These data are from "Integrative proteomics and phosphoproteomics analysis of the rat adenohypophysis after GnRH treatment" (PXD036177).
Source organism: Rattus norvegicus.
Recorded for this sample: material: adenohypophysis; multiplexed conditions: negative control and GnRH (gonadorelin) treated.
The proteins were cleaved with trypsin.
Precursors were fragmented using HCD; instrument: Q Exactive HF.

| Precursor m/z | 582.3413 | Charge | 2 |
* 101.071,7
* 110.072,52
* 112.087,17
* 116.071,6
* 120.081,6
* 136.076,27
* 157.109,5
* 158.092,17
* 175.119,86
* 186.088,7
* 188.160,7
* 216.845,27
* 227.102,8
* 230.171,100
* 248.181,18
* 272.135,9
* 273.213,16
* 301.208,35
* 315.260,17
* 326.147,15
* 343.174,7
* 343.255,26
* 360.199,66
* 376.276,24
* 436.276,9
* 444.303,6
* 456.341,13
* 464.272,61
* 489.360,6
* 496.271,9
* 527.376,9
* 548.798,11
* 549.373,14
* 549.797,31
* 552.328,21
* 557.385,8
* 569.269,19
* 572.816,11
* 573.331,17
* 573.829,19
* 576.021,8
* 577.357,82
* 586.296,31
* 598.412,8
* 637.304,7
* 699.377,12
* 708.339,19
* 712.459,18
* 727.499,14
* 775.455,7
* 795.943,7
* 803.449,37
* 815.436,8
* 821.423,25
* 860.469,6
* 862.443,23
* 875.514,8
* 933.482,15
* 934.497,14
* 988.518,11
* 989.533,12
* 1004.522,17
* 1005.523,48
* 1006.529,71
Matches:
1. (tmt)-LIAAGGYNR	near certain, 99%
Mods: a TMT 6/10/11-plex tag on the N-terminus
Formula: C49[13C]4H87N14[15N]O14
Matched intensity: 33%
Bonds covered: 7 of 8
Residues the ladder does not order: none
Ions assigned:
112.087,Imm-R-NH3
136.076,Imm-Y
157.109,y1-H2O
158.092,y1-NH3
175.119,y1
186.088,AGG internal
230.171,tag ion
272.135,y2-NH3
315.260,a1
343.255,b1
456.341,b2
527.376,b3
573.331,precursor-H2O²⁺
573.829,precursor-NH3²⁺
598.412,b4
637.304,y6
708.339,y7
712.459,b6
821.423,y8
875.514,b7
Probable second peptide in the scan: (tmt)-AYIPEGQR, 2+, precursor 581.83. Ions: y3 360.199, b2 464.272, b3 577.357, y5 586.296, y6 699.377, b5 803.449, b6 860.469, y7 862.443